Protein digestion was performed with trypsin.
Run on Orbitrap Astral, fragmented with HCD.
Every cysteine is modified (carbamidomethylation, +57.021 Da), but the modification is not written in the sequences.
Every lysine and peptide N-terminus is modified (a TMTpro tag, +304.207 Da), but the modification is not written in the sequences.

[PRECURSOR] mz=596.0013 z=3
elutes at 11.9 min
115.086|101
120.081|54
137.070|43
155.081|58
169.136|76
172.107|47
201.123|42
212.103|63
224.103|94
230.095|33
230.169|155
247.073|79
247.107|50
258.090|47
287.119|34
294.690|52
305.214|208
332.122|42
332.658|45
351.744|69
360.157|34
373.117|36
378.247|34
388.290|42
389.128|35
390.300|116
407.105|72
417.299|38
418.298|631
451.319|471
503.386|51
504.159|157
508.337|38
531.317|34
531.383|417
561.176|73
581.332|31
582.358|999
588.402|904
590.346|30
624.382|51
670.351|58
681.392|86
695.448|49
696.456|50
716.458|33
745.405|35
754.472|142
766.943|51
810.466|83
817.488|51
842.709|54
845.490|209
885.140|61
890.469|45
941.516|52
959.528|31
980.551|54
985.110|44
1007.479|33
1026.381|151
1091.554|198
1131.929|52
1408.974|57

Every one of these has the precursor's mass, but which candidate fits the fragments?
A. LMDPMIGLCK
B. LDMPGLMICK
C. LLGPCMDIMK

C, LLGPCMDIMK. b and y ions matched: 2 for A, 2 for B and 10 for C.

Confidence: 99%
Fragment matches: y1 (451.32); y2 (582.36); y3 (695.45); y4 (810.47); y5 (941.52); b1 (418.30); b2 (531.38); b3 (588.40); b5 (845.49); b7 (1091.55); a1 (390.30); a2 (503.39); a5 (817.49); int. GP (155.08); int. PC-CO (230.10); int. MD (247.07); int. PC (258.09); int. MDI (360.16); int. PCM (389.13); int. CMD (407.11); int. PCMD (504.16); intact tag (305.21)